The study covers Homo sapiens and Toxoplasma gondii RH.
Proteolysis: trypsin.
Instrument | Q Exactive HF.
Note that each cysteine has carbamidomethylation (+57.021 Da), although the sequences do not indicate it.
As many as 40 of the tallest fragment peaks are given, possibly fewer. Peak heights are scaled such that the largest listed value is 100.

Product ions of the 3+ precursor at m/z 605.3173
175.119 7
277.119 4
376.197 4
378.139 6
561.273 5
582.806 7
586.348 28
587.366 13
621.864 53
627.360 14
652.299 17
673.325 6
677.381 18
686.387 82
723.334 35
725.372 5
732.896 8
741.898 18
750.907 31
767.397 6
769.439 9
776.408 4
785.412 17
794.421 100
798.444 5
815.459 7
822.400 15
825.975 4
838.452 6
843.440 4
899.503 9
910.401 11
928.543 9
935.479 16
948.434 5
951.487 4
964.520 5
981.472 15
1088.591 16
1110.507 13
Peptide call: EPSEEASRLEVGEIIR (99%)
Molecular formula: C76H128N22O29
Calculated monoisotopic mass: 1812.9218 Da
Precursor error: +4.6 ppm
Matched intensity: 63%
Bonds covered: 8 of 15
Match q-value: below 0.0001
Source protein: Nucleosome assembly domain-containing protein (BN1205_082390, B9PTY1)
Location: 213-228
Precursor neutral mass: 1812.930 Da
Annotation: 175.119 is y1, 586.348 is y10^2, 621.864 is y11^2, 677.381 is y12-H2O^2, 686.387 is y12^2, 741.898 is y13-H2O^2, 750.907 is y13^2, 785.412 is y14-H2O^2, 794.421 is y14^2, 798.444 is y7-NH3, 815.459 is y7, 928.543 is y8, 981.472 is b9-H2O, 1110.507 is b10-H2O